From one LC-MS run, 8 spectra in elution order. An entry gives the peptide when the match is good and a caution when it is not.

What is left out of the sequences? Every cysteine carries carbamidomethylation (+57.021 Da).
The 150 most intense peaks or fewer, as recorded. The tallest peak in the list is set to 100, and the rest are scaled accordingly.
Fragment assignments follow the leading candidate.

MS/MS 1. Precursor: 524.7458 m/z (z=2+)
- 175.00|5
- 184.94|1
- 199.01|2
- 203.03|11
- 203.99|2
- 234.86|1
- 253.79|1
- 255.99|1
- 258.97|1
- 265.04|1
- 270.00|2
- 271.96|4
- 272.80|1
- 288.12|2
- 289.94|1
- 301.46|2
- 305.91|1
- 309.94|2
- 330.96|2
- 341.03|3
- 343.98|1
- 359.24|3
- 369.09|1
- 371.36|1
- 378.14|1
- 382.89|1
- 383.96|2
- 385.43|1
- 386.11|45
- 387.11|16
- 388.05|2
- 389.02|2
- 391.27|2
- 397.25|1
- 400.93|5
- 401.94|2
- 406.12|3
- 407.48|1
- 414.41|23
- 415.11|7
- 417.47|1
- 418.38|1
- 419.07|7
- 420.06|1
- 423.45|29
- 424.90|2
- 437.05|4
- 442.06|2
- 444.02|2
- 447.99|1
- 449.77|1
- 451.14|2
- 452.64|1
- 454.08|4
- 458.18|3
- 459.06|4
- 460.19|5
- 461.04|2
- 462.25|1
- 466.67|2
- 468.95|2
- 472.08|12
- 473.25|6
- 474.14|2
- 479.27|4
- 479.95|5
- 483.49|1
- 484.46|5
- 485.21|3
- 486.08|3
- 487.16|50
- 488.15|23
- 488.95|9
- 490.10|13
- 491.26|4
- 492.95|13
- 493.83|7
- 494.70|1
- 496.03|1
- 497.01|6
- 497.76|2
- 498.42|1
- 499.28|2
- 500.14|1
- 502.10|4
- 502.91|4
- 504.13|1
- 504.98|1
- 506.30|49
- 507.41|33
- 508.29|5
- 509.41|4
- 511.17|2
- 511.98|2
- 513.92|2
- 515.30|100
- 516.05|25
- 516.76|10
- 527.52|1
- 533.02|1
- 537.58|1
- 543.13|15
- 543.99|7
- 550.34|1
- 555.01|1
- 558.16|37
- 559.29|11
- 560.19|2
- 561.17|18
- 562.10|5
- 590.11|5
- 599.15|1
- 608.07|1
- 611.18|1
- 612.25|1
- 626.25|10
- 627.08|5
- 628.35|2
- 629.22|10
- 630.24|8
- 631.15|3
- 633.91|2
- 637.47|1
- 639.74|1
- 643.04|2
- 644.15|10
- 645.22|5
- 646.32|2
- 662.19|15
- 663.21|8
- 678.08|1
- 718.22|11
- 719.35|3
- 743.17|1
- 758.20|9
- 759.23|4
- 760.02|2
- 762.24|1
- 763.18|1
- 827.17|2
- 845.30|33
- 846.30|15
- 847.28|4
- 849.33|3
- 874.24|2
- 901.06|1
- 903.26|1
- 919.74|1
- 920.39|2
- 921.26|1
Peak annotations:
y3 +PN[+0.9840]R 387.11
y4 +T 488.15
y8 846.30
b2 +TT 203.03
b4 +SE 419.07
b5 +A 490.10
b6 +A 561.17
b7 +T 662.19
b5-18 472.08
b6-18 543.13
b7-18 644.15
p-18(2+) 515.30
y3 iso1 388.05
b4 iso1 420.06
y4 iso1 488.95
b5 iso1 491.26
b6-18 iso1 543.99
b6 iso1 562.10
b7-18 iso1 645.22
b7 iso1 663.21
y8 iso1 847.28
Candidate peptides:
- TTSEAATPN[+0.9840]R: 60%
- TTSEAATPNR as its M+1 isotope: 20%
- anything else: 20%
A deamidated peptide is hard to tell from a heavier isotope of the unmodified one.

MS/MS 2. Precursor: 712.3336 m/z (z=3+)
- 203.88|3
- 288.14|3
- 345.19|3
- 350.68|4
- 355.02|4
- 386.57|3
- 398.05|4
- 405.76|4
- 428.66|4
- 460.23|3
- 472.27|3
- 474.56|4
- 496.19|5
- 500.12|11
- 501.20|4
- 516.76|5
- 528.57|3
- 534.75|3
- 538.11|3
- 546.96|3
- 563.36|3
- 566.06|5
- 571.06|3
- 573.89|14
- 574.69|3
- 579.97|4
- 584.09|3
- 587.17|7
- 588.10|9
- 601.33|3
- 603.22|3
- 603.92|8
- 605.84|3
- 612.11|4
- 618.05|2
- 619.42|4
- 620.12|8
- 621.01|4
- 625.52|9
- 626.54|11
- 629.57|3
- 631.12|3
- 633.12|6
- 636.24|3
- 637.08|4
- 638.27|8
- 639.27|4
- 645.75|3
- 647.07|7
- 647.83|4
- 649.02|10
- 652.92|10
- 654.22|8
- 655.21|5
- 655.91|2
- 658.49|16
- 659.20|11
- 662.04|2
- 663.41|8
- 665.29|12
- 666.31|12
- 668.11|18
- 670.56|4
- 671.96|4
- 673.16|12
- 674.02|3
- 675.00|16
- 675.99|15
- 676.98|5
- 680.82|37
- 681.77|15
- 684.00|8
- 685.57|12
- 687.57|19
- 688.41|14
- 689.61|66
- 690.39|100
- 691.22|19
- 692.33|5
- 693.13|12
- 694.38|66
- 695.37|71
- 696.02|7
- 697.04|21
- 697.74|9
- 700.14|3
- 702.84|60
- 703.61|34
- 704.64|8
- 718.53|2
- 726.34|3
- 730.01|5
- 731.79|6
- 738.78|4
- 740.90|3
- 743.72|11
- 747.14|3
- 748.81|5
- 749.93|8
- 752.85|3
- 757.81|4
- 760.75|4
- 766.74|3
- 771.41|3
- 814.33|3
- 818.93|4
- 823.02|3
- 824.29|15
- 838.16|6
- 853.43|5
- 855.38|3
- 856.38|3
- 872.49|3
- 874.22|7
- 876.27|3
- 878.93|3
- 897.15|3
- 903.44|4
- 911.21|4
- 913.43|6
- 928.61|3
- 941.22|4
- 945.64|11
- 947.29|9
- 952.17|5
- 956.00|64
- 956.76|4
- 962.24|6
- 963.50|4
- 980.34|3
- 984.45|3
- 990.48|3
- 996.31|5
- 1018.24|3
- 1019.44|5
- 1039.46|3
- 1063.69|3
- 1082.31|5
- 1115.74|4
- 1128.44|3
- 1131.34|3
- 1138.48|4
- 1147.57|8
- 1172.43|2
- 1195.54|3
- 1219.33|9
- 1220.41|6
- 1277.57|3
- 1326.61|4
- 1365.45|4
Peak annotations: none
Candidate peptides: no confident match

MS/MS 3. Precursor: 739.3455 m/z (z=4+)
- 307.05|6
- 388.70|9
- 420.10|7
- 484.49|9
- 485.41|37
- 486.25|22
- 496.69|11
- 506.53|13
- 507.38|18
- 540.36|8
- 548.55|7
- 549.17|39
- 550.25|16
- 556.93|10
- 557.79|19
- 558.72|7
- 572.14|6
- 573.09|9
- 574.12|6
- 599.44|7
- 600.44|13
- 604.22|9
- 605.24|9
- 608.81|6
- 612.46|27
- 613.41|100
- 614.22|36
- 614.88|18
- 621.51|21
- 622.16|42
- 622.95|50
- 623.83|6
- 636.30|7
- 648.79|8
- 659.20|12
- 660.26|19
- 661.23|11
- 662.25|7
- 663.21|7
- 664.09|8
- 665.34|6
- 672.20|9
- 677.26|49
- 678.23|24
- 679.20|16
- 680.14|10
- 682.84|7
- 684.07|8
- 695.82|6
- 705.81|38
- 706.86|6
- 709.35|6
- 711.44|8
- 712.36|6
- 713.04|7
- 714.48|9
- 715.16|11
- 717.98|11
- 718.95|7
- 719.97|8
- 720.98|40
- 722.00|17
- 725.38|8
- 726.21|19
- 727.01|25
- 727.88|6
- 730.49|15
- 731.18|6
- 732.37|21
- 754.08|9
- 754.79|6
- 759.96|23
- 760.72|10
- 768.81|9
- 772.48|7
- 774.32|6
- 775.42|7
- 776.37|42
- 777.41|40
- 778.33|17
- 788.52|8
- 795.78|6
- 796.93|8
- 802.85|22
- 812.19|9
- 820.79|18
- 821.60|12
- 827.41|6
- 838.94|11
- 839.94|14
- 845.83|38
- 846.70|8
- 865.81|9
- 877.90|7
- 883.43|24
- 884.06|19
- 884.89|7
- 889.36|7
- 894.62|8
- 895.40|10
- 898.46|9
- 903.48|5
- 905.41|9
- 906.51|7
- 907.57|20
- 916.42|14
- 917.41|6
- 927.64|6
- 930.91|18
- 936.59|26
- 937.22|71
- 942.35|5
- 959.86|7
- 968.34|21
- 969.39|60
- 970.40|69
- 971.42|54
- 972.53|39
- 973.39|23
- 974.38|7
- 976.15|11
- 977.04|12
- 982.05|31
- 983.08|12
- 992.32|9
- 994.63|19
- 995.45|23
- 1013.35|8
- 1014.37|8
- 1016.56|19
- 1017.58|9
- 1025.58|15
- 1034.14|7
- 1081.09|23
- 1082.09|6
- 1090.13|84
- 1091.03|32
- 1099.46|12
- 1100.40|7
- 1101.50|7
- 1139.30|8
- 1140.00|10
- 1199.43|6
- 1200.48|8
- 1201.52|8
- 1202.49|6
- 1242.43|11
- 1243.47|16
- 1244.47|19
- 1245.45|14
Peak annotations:
y2 +CK 307.05
y3 +L 420.10
y4 +E 549.17
y5 +Q 677.26
y6 +V 776.37
y7 +E 905.41
y8 +S 992.32
y17(2+) 969.39
b16(2+) 916.42
b17(2+) +M 982.05
b18(2+) +S 1025.58
b19(2+) +E 1090.13
b22(3+) +VQE 845.83
y5-17 660.26
y4 iso1 550.25
y5 iso1 678.23
Candidate peptides:
- Q[+0.9840]NYLAEHCPPLHIP[+15.9949]GSMSEVQELCK: 65%
- Q[+0.9840]NYLAEHCPP[+15.9949]LHIPGSMSEVQELCK: 10%
- QNYLAEHCPPLHIPGSM[+15.9949]SEVQELCK as its M+1 isotope: 10%
- anything else: 15%

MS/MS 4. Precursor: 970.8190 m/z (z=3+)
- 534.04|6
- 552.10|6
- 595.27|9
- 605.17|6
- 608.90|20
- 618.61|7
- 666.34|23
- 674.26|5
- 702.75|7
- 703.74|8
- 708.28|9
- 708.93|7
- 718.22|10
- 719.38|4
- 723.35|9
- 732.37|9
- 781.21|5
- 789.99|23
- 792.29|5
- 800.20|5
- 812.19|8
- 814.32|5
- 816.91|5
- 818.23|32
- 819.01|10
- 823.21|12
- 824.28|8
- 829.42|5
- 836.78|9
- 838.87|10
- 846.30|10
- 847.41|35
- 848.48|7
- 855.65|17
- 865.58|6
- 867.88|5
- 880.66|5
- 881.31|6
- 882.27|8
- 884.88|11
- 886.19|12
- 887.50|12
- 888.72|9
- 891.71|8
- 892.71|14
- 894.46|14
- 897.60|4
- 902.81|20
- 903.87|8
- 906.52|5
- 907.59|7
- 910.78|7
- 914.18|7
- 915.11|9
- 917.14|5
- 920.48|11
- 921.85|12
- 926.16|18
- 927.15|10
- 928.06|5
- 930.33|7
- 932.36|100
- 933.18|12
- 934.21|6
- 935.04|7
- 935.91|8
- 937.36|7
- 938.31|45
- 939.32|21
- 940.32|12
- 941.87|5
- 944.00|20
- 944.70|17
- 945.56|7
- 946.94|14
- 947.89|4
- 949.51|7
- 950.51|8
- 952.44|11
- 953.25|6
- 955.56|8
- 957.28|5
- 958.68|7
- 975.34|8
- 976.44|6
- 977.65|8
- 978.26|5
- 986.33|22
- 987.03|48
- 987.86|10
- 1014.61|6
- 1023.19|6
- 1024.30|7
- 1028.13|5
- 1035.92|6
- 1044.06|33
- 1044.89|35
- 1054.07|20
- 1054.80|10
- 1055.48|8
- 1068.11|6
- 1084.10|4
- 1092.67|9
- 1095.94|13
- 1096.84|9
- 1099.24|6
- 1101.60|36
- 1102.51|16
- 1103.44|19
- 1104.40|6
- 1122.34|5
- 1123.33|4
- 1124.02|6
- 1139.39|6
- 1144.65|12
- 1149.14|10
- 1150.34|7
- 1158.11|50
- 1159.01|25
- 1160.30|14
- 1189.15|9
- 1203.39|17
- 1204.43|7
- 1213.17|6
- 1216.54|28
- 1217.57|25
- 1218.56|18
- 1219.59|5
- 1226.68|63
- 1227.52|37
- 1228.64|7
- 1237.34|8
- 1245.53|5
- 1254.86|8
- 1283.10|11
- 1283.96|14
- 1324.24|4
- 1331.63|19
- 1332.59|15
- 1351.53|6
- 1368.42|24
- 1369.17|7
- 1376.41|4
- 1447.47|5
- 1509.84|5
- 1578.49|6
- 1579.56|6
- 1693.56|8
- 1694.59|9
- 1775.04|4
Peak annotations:
y4 534.04
y5 +A 605.17
y6 +L 718.22
y7 +Q 846.30
y8 +E 975.34
y9 +K 1103.44
y10 +L 1216.54
y10(2+) 608.90
y11 +D 1331.63
y11(2+) 666.34
y15(2+) 894.46
y17(2+) +AL 986.33
y18(2+) +D 1044.06
y19(2+) +D 1101.60
y20(2+) +L 1158.11
y21(2+) +H 1226.68
y21(3+) 818.23
y22(2+) +L 1283.10
y24(3+) +TQ 932.36
b5 595.27
b6 +L 708.28
b7 +D 823.21
b8 +D 938.31
b10 +AL 1122.34
b13(2+) +RGQ 732.37
b14(2+) +D 789.99
b15 +D 1693.56
b15(2+) 847.41
b24(2+) 1368.42
y6 iso1 719.38
b7 iso1 824.28
b8 iso1 939.32
y8 iso1 976.44
y10 iso1 1217.57
y11 iso1 1332.59
b15 iso1 1694.59
Candidate peptides:
- DTQLHLDDALRGQDDLKEQLAMVER as its M+1 isotope: 90%
Modified residues: none

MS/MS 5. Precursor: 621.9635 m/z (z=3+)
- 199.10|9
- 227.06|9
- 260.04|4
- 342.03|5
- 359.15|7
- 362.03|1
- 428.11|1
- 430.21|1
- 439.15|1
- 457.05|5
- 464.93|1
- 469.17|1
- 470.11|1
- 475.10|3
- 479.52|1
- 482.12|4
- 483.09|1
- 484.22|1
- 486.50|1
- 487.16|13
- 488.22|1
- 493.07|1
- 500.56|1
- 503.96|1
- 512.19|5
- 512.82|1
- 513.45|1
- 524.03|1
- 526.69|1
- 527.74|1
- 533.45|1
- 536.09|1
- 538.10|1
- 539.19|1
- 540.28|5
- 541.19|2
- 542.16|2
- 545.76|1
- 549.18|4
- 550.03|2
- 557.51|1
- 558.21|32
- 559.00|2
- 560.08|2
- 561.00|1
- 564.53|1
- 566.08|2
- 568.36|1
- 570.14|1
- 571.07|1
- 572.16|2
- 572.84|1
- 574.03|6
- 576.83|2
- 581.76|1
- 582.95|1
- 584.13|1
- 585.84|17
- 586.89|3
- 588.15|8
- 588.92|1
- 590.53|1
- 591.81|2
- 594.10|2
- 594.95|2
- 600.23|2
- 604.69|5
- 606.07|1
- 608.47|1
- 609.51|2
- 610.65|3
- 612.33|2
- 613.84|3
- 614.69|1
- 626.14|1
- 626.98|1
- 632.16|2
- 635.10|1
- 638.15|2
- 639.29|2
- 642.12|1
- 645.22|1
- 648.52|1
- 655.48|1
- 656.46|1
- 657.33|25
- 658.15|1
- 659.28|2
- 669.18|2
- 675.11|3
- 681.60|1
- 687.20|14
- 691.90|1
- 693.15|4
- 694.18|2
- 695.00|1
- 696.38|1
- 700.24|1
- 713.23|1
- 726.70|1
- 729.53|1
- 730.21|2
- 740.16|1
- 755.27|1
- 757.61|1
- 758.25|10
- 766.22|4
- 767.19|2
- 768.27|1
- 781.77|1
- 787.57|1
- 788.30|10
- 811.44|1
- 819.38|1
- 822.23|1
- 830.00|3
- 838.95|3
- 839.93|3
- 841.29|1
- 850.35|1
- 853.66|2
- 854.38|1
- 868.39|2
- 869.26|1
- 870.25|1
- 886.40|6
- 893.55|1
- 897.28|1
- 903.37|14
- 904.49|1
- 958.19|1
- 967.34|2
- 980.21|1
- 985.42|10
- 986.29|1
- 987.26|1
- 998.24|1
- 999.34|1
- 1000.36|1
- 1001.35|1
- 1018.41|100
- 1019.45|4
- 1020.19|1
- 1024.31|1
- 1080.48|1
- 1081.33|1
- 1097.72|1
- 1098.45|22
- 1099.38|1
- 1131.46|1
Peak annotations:
y3 +CFR 482.12
y5 +GV 638.15
y6 +Q 766.22
y9(2+) +GTV 512.19
y10(2+) +F 585.84
y14(2+) 838.95
b6 693.15
b10(2+) 549.18
y10-18(2+) 576.83
y14-18(2+) 830.00
b10-18(2+) 540.28
y3 iso1 483.09
b6 iso1 694.18
y6 iso1 767.19
Candidate peptides:
- SVDYEVFGTVQGVCFR as its M+1 isotope: 45%
- anything else: 55%

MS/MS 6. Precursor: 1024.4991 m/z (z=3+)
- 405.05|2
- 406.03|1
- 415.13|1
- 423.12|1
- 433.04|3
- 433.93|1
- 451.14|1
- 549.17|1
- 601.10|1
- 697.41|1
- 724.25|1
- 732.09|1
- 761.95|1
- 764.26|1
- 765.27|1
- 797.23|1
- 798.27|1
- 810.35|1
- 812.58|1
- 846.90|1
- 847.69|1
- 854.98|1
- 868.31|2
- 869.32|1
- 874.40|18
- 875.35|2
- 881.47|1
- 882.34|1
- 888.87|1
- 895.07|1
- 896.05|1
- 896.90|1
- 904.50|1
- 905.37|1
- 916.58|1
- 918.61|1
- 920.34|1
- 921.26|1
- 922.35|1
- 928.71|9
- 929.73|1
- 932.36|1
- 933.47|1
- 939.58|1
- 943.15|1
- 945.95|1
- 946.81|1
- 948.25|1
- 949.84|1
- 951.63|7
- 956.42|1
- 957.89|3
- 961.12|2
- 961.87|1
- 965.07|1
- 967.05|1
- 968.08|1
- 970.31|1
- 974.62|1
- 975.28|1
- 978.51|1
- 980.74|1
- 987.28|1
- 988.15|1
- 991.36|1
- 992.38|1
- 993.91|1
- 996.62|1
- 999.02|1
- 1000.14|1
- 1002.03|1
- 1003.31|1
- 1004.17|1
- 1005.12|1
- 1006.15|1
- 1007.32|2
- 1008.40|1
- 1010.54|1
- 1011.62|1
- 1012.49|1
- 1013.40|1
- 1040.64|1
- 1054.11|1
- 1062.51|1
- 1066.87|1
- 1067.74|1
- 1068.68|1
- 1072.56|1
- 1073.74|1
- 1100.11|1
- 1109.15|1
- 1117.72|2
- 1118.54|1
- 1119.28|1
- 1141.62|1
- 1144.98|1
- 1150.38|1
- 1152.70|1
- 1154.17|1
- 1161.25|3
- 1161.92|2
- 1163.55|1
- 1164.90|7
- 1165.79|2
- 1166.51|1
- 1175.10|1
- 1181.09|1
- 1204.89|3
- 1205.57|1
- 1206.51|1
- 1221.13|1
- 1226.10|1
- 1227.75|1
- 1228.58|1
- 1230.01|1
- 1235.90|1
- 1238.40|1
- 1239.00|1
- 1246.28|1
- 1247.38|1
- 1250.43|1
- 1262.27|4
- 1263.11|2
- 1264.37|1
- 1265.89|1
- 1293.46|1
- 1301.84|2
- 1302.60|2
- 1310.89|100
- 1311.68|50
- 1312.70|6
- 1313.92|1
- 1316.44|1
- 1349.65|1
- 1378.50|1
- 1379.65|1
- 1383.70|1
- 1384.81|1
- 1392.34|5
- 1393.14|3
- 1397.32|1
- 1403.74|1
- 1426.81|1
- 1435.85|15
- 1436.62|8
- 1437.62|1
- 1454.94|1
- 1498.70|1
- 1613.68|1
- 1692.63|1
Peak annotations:
y9 1007.32
y21(2+) 1161.25
y22(2+) +S 1204.89
y23(2+) +D 1262.27
y24(2+) +P 1310.89
y24(3+) 874.40
y25(2+) +Y 1392.34
y25(3+) 928.71
y26(2+) +S 1435.85
y24-18(2+) 1301.84
b4-18 433.04
b4-18 iso1 433.93
y9 iso1 1008.40
Candidate peptides:
- AESYPDSSTLVIDVAERDDSGVYNINLK as its M+1 isotope: 90%
Modified residues: none

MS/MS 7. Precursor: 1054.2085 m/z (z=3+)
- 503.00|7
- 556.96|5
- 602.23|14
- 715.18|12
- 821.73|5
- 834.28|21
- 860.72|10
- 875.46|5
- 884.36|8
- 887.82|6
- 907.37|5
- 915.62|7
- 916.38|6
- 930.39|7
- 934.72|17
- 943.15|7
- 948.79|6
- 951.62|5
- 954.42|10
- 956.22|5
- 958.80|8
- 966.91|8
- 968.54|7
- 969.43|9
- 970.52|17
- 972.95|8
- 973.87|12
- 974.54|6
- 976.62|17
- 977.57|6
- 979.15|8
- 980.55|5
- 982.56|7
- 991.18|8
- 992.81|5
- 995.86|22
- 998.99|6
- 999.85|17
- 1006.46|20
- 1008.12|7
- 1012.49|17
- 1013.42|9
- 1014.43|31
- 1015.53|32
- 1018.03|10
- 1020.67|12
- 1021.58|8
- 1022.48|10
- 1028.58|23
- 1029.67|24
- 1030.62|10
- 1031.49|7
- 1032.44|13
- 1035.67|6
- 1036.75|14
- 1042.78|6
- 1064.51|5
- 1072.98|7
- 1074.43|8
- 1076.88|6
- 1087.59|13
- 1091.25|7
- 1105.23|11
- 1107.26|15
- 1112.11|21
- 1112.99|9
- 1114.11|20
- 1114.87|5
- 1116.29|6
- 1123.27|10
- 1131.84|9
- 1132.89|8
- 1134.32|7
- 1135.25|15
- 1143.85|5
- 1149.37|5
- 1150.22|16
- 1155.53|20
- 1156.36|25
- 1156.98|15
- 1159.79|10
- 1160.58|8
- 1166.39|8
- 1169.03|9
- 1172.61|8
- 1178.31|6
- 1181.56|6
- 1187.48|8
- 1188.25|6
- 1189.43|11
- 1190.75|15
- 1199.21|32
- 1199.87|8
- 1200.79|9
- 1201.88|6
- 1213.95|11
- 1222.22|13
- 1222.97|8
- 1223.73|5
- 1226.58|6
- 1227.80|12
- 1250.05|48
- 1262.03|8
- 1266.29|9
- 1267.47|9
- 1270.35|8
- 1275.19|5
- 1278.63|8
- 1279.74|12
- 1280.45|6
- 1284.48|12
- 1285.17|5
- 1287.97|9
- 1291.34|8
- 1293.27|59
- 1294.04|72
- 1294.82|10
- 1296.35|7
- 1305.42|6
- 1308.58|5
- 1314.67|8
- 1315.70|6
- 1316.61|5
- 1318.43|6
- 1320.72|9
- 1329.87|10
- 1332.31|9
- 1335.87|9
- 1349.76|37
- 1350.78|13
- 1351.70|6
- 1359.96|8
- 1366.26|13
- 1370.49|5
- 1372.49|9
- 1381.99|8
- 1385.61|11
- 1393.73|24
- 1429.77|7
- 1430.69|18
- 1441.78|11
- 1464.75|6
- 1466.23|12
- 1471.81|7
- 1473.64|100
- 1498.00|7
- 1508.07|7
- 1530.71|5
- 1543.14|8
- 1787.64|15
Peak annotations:
y5 602.23
y8 +EAI 915.62
y9 +V 1014.43
y15(2+) 834.28
y18(2+) +SVV 976.62
y19(2+) +A 1012.49
y21(2+) +DA 1105.23
y22(2+) +T 1155.53
y23(2+) +S 1199.21
y24(2+) +T 1250.05
y25(2+) +S 1293.27
y26(2+) +L 1349.76
y27(2+) +C 1429.77
y28(2+) +S 1473.64
b9 951.62
b22(2+) 1123.27
b23(2+) +E 1187.48
b25(2+) +AI 1279.74
b27(2+) +VE 1393.73
Candidate peptides:
- TLSCLSTSTDAASVVHSTDLVVEAIVENLK as its M+1 isotope: 90%
Modified residues: only the fixed ones

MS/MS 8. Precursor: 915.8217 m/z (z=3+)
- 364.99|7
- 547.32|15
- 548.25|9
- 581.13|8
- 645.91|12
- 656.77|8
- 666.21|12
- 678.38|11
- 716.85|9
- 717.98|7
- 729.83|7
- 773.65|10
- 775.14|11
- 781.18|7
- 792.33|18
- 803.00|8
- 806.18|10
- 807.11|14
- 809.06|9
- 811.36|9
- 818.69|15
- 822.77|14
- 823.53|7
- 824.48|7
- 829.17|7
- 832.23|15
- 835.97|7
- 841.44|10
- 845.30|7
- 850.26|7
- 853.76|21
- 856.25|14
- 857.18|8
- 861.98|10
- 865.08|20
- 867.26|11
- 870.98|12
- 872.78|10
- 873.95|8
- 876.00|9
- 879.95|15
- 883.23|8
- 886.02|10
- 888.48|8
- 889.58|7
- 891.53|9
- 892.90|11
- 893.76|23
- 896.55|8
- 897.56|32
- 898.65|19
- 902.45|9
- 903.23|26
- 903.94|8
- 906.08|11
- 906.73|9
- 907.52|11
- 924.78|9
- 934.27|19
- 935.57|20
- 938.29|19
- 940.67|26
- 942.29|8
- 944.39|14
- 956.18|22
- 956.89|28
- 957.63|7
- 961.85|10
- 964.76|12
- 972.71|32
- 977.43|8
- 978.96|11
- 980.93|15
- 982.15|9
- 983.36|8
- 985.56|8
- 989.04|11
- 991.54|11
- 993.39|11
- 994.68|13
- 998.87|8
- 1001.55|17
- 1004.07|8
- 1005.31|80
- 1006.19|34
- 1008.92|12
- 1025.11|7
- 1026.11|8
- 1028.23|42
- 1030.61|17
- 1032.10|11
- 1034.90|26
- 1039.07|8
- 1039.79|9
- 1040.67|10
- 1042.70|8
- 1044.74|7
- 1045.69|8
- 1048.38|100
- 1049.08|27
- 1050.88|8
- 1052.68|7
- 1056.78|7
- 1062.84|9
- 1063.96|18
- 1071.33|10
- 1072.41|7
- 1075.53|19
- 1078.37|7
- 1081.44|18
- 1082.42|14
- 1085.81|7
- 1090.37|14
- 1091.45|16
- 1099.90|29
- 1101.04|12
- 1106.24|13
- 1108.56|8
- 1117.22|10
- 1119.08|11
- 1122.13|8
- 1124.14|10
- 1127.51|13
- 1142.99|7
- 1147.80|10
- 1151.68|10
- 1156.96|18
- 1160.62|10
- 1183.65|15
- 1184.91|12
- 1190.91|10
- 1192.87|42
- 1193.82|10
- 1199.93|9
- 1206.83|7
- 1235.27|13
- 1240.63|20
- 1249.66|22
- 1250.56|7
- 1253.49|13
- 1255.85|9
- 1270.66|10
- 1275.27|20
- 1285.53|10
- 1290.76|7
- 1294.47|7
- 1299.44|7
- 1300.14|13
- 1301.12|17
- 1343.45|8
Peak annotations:
y4 547.32
y5 +M 678.38
y7 +QQ[+0.9840] 935.57
y9 +TF 1183.65
y10 +S 1270.66
b8 891.53
b17(2+) 906.08
b21(2+) 1192.87
b22(2+) +I 1249.66
b23(2+) or y23-18(2+) 1300.14
Candidate peptides:
- KYSVWIGGSILASLSTFQQ[+0.9840]MWITK: 40%
- KYSVWIGGSILASLSTFQ[+0.9840]QMWITK: 40%
- KYSVWIGGSILASLSTFQQMWITK as its M+1 isotope: 5%

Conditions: The protease used was trypsin. Ion dissociation was performed by CID. Expect fragment mass errors of up to 0.5 m/z.